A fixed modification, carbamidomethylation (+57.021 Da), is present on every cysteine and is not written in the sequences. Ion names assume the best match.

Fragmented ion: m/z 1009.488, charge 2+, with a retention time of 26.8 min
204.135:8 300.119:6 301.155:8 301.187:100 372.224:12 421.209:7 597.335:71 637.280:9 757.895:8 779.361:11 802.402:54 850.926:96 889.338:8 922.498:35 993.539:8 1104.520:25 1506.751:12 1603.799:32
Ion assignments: 204.135 (y2+ +GK) | 301.187 (y3+ +P) | 372.224 (y4+ +A) | 597.335 (y7+ +PGA) | 922.498 (y10+ +PEV) | 993.539 (y11+ +A) | 1506.751 (y16+) | 1603.799 (y17+ +P) | 802.402 (y17++) | 850.926 (y18++ +P) | 300.119 (b3-H2O+) | 421.209 (PPPE internal) | 637.280 (PPPETD internal)
Best candidate: TDTPPPETDAAPEVPGAAPGK
Match probability: 0.90
Molecular formula: C87H136N22O33; Theoretical neutral mass: 2016.9640 Da; Intensity explained: 88%; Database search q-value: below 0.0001; Protein match: DUF1674 domain-containing protein (CCNA_00102, A0A0H3C5Z3); Protein positions: 2-22; Neutral mass: 2016.961 Da; Residues whose order the peaks leave open: T1-T3, P6-A10, P12-V14, P15-A17, G20-K21

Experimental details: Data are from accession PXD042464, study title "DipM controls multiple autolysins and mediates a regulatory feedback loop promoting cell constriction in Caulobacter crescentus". The sample was prepared from Caulobacter vibrioides. Recorded for this sample: strain: NA1000 derivative; material: cells; extract: anti-FLAG co-immunoprecipitation after formaldehyde crosslinking. Digestion enzyme: trypsin. Fragmentation was carried out by HCD, with Q Exactive Plus as the instrument.